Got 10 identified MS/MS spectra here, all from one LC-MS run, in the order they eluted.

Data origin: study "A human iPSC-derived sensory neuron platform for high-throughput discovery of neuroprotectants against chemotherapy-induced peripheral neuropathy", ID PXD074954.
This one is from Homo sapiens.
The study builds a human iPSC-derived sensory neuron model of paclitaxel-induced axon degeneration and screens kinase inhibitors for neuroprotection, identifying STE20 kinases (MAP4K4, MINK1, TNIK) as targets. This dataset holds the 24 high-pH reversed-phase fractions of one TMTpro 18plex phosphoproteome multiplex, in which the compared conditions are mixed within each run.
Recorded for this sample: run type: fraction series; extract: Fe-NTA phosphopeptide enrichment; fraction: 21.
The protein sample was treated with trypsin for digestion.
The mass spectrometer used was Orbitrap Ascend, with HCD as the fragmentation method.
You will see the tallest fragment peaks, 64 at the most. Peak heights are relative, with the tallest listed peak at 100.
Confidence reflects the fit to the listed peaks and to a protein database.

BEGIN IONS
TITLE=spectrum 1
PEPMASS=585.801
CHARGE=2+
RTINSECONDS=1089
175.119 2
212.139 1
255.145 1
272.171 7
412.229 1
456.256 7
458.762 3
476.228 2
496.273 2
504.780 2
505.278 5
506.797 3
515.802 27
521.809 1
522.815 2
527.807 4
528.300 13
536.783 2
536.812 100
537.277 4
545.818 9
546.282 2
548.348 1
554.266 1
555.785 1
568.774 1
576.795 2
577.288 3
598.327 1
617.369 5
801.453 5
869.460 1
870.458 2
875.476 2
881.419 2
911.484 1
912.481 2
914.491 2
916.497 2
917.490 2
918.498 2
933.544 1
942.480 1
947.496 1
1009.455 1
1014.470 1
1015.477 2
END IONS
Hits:
#1 [TMTpro]-SRS[Phospho]PSPR | 0.98
Molecular formula: C39[13C]7H81N14[15N]2O17P
Neutral mass: 1169.587 Da
Matched peaks: {"536.812": "prec-H3PO4 2+", "272.171": "y2", "456.256": "y4", "617.369": "b3-H3PO4", "801.453": "b5-H3PO4", "577.288": "prec-NH3 2+", "576.795": "prec-H2O 2+", "175.119": "y1", "881.419": "b5-H2O", "548.348": "b2", "255.145": "y2-NH3"}

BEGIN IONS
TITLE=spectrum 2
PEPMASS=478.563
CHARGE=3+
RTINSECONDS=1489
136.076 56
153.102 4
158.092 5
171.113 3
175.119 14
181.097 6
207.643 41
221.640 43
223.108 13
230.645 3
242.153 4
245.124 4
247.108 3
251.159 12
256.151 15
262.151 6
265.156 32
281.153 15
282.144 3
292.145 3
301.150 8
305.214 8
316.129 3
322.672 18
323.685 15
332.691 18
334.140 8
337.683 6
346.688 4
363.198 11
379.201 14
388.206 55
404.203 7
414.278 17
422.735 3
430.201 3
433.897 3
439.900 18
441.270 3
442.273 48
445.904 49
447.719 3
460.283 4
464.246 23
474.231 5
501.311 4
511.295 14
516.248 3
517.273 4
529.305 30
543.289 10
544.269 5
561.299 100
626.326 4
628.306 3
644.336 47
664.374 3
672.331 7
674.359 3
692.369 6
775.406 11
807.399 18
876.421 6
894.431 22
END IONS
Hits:
#1 [TMTpro]-HSYT[Phospho]PTTSR | 0.99
Molecular formula: C52[13C]7H94N15[15N]2O22P
Protein: Actin-binding LIM protein 1 (ABLIM1, O14639)
Neutral mass: 1432.667 Da
Matched peaks: {"561.299": "y5", "136.076": "imm(Y)", "388.206": "b4-H3PO4 2+", "445.904": "prec-H3PO4 3+", "442.273": "b1", "644.336": "y6-H3PO4", "221.640": "b1 2+", "265.156": "b2 2+", "529.305": "b2", "464.246": "y4", "894.431": "y8-H3PO4", "807.399": "y7-H3PO4", "322.672": "y6-H3PO4 2+", "414.278": "a1", "281.153": "y5 2+", "256.151": "b2-H2O 2+", "175.119": "y1", "511.295": "b2-H2O", "775.406": "b4-H3PO4", "363.198": "y3", "543.289": "y5-H2O", "305.214": "cleaved tag", "404.203": "y7-H3PO4 2+", "692.369": "b3", "337.683": "b3-H2O 2+", "262.151": "y2", "544.269": "y5-NH3", "158.092": "y1-NH3", "501.311": "a2", "245.124": "y2-NH3", "346.688": "b3 2+", "447.719": "y8-H3PO4 2+", "664.374": "a3", "674.359": "b3-H2O"}

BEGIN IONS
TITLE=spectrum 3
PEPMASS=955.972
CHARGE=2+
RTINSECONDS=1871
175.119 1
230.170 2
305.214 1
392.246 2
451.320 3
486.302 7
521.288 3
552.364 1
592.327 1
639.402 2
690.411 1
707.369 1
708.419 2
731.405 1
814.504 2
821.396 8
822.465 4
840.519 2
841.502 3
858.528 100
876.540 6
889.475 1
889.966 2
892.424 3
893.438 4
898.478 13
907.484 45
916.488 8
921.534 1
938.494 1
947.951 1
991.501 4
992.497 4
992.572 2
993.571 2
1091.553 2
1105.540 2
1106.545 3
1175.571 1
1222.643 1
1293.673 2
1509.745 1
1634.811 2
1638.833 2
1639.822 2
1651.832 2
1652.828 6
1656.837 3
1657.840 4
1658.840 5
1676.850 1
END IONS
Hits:
#1 [TMTpro]-SEANDAVNS[Phospho]STK[TMTpro] | 0.85
Molecular formula: C63[13C]14H130N17[15N]4O32P
Protein: Protein CASC3 (CASC3, O15234)
Neutral mass: 1909.929 Da
Matched peaks: {"821.396": "b5", "992.497": "b7 isotope", "822.465": "y5-H3PO4", "991.501": "b7", "892.424": "b6", "451.320": "y1", "521.288": "b2", "392.246": "b1", "993.571": "y7-H3PO4 isotope", "639.402": "y3", "992.572": "y7-H3PO4", "708.419": "y4-H3PO4", "1105.540": "b8", "305.214": "cleaved tag", "921.534": "y6-H3PO4", "592.327": "b3", "552.364": "y2"}

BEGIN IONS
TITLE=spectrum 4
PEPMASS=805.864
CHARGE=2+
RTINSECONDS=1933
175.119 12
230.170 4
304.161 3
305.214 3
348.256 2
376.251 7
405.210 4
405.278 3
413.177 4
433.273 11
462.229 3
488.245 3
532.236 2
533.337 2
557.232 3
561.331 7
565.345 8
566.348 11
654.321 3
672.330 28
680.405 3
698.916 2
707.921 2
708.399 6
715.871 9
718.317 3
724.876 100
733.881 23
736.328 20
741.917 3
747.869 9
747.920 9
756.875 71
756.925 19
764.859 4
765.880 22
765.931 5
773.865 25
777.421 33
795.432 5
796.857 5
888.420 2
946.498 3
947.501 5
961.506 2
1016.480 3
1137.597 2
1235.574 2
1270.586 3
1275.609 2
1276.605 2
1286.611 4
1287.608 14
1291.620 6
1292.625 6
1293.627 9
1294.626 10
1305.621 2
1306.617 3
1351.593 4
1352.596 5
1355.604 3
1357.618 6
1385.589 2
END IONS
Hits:
#1 [TMTpro]-QQFS[Phospho]PSM[Oxidation]TER | 0.95
Molecular formula: C58[13C]7H105N16[15N]2O25PS
Protein: E3 ubiquitin-protein ligase DTX3L (DTX3L, Q8TDB6)
Neutral mass: 1609.713 Da
Matched peaks: {"756.875": "prec-H3PO4 2+", "777.421": "b4-H3PO4", "672.330": "y6-CH4SO", "773.865": "prec-CH4SO 2+", "736.328": "y6", "175.119": "y1", "433.273": "b1", "561.331": "b2", "708.399": "b3", "796.857": "prec-H2O 2+", "405.210": "y3", "718.317": "y6-H2O", "305.214": "cleaved tag", "680.405": "a3", "488.245": "y4-CH4SO", "304.161": "y2", "405.278": "a1", "533.337": "a2", "961.506": "b6-H3PO4"}

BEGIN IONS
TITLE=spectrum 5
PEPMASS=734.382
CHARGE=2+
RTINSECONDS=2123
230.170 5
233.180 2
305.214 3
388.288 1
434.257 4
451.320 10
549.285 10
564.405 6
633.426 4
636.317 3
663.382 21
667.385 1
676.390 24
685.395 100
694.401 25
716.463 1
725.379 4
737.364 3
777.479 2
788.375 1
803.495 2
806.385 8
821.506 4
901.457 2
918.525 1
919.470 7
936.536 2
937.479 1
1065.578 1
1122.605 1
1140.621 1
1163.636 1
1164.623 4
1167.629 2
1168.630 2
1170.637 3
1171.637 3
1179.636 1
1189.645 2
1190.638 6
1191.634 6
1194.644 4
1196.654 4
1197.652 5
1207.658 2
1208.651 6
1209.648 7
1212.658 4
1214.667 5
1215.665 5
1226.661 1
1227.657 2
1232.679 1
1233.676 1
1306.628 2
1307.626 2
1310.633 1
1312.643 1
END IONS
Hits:
#1 [TMTpro]-EDSTS[Phospho]IK[TMTpro] | 0.98
Molecular formula: C47[13C]14H105N10[15N]4O24P
Protein: Oxidation resistance protein 1 (OXR1, Q8N573)
Neutral mass: 1466.749 Da
Matched peaks: {"685.395": "prec-H3PO4 2+", "451.320": "y1", "549.285": "b2", "806.385": "b5-H3PO4", "564.405": "y2", "725.379": "prec-H2O 2+", "434.257": "b1", "633.426": "y3-H3PO4", "821.506": "y5-H3PO4", "737.364": "b4", "636.317": "b3", "305.214": "cleaved tag", "936.536": "y6-H3PO4"}

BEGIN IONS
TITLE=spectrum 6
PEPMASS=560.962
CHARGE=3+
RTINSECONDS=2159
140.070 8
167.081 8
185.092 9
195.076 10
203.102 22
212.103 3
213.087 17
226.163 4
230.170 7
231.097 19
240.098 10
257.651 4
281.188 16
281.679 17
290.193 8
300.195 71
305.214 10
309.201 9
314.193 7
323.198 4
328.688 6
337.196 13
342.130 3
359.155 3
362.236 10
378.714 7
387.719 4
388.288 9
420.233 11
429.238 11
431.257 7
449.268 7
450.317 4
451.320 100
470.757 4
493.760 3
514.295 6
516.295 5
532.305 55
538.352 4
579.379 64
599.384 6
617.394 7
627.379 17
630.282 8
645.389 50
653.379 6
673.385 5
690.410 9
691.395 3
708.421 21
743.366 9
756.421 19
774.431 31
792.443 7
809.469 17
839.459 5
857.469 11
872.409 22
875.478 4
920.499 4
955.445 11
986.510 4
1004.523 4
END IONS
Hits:
#1 [TMTpro]-GST[Phospho]IETEQK[TMTpro] | 0.90
#2 [TMTpro]-GS[Phospho]TIETEQK[TMTpro] | 0.10
Molecular formula: C56[13C]14H120N13[15N]4O27P
Protein: Protein enabled homolog (ENAH, Q8N8S7)
Neutral mass: 1679.864 Da
Matched peaks, taking the likeliest candidate: {"451.320": "y1", "579.379": "y2", "532.305": "b3-H3PO4", "645.389": "b4-H3PO4", "774.431": "b5-H3PO4", "872.409": "b5", "203.102": "internal ET-CO", "708.421": "y3", "231.097": "internal ET", "809.469": "y4", "213.087": "internal ET-H2O", "281.679": "y2-NH3 2+", "955.445": "b6-H2O", "362.236": "b1", "305.214": "cleaved tag", "690.410": "y3-H2O", "743.366": "b4", "630.282": "b3", "290.193": "y2 2+", "449.268": "b2", "792.443": "y4-NH3", "431.257": "b2-H2O", "875.478": "b6-H3PO4", "226.163": "y1 2+", "1004.523": "b7-H3PO4", "920.499": "y5-H2O", "359.155": "internal TEQ", "691.395": "y3-NH3"}

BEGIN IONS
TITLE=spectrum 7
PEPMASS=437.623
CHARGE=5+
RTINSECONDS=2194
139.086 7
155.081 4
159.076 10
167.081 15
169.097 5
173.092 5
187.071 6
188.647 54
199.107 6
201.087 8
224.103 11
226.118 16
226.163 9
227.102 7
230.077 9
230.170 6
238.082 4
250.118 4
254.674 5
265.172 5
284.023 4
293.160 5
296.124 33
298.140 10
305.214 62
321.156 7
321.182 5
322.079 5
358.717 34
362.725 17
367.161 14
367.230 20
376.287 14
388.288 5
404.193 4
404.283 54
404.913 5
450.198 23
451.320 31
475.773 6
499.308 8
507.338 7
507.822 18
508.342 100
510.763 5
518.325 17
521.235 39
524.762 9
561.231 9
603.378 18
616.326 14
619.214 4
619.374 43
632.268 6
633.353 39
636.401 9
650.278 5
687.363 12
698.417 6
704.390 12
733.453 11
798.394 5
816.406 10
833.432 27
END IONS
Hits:
#1 [TMTpro]-VNDAEPGS[Phospho]PEAPQGK[TMTpro] | 0.99
Molecular formula: C78[13C]14H149N20[15N]4O34P
Protein: ATP-dependent RNA helicase DDX51 (DDX51, Q8N8A6)
Neutral mass: 2183.079 Da
Matched peaks: {"508.342": "y2", "305.214": "cleaved tag", "404.283": "b1", "619.374": "y3-NH3", "633.353": "b3", "358.717": "y4-NH3 2+", "451.320": "y1", "833.432": "b5", "367.230": "y4 2+", "518.325": "b2", "226.118": "internal PQ", "616.326": "b3-NH3", "376.287": "a1", "687.363": "b4-NH3", "704.390": "b4", "733.453": "y4", "159.076": "internal DA-CO", "298.140": "internal AEP", "816.406": "b5-NH3", "226.163": "y1 2+", "230.077": "internal ND", "636.401": "y3", "201.087": "internal AE", "227.102": "internal EP", "187.071": "internal DA", "199.107": "internal EP-CO", "173.092": "internal AE-CO", "169.097": "internal AP", "254.674": "y2 2+", "322.079": "internal PGS[Phospho]", "155.081": "internal PG", "619.214": "internal PGS[Phospho]PEA"}

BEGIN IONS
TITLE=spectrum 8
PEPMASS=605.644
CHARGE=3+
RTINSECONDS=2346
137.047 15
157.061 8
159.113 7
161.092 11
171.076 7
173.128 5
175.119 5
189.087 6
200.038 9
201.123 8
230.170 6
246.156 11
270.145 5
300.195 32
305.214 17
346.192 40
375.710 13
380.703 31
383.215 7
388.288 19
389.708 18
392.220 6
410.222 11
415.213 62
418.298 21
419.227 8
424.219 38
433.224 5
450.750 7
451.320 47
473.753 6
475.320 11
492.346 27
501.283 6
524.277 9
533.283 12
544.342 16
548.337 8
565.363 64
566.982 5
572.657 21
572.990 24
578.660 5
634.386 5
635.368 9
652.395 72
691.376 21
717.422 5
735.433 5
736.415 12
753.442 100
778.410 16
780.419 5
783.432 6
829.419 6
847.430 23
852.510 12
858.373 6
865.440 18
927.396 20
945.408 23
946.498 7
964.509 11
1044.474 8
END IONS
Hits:
#1 [TMTpro]-IGS[Phospho]M[Oxidation]SSVTSNK[TMTpro] | 0.98
Molecular formula: C60[13C]14H130N15[15N]4O28PS
Protein: Protein ITPRID2 (ITPRID2, P28290)
Neutral mass: 1813.910 Da
Matched peaks: {"753.442": "y4", "652.395": "y3", "565.363": "y2", "451.320": "y1", "572.990": "prec-H3PO4 3+", "945.408": "b6-H2O", "418.298": "b1", "691.376": "b4-H3PO4", "865.440": "b6-H3PO4", "305.214": "cleaved tag", "778.410": "b5-H3PO4", "544.342": "b3-H3PO4", "736.415": "y4-NH3", "852.510": "y5", "161.092": "internal TS-CO", "964.509": "b7-H3PO4", "475.320": "b2", "635.368": "y3-NH3", "1044.474": "b7-H2O", "548.337": "y2-NH3", "201.123": "internal VT", "171.076": "internal TS-H2O", "189.087": "internal TS", "858.373": "b5-H2O", "735.433": "y4-H2O", "173.128": "internal VT-CO", "634.386": "y3-H2O"}

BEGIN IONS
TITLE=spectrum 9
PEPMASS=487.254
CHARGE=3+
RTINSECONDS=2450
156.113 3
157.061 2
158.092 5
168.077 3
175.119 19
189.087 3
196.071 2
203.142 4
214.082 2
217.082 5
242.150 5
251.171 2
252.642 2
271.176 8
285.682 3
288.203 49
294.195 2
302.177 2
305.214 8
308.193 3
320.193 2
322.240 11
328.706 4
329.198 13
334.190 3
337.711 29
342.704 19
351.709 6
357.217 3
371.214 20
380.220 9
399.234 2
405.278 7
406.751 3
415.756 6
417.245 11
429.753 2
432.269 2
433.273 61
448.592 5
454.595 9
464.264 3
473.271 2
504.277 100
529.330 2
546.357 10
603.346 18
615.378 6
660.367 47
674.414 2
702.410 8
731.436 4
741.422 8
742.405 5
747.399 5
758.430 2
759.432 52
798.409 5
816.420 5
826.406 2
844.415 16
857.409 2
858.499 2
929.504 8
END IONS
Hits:
#1 [TMTpro]-QLS[Phospho]SGVSEIR | 0.99
Molecular formula: C52[13C]7H104N15[15N]2O23P
Protein: Heat shock protein beta-1 (HSPB1, P04792)
Neutral mass: 1458.740 Da
Matched peaks: {"504.277": "y4", "433.273": "b1", "759.432": "b5-H3PO4", "288.203": "y2", "660.367": "y6", "175.119": "y1", "603.346": "y5", "417.245": "y3", "546.357": "b2", "454.595": "prec-H3PO4 3+", "305.214": "cleaved tag", "929.504": "y9-H3PO4", "271.176": "y2-NH3", "702.410": "b4-H3PO4", "405.278": "a1", "615.378": "b3-H3PO4", "217.082": "internal SE", "158.092": "y1-NH3", "816.420": "y8-H3PO4", "747.399": "y7", "189.087": "internal SE-CO", "858.499": "b6-H3PO4", "529.330": "b2-NH3", "302.177": "y5 2+", "399.234": "y3-H2O", "252.642": "y4 2+", "857.409": "b5"}

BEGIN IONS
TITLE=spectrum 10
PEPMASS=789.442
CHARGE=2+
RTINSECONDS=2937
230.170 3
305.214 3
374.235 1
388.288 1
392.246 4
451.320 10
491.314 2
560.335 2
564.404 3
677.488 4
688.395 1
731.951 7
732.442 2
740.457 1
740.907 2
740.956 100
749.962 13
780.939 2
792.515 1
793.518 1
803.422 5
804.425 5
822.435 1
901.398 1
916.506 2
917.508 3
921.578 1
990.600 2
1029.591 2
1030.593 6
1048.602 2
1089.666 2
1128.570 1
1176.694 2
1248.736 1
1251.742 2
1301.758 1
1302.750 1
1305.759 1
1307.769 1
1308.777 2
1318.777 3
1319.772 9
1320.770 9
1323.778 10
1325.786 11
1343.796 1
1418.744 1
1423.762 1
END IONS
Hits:
#1 [TMTpro]-SVS[Phospho]QDLIK[TMTpro] | 0.99
Molecular formula: C54[13C]14H119N12[15N]4O23P
Protein: LIM and calponin homology domains-containing protein 1 (LIMCH1, Q9UPQ0)
Neutral mass: 1576.869 Da
Matched peaks: {"451.320": "y1", "804.425": "b5-H3PO4 isotope", "803.422": "b5-H3PO4", "677.488": "y3", "392.246": "b1", "564.404": "y2", "305.214": "cleaved tag", "916.506": "b6-H3PO4", "491.314": "b2", "560.335": "b3-H3PO4", "1029.591": "b7-H3PO4", "688.395": "b4-H3PO4", "792.515": "y4", "740.457": "prec-H3PO4 2+", "901.398": "b5"}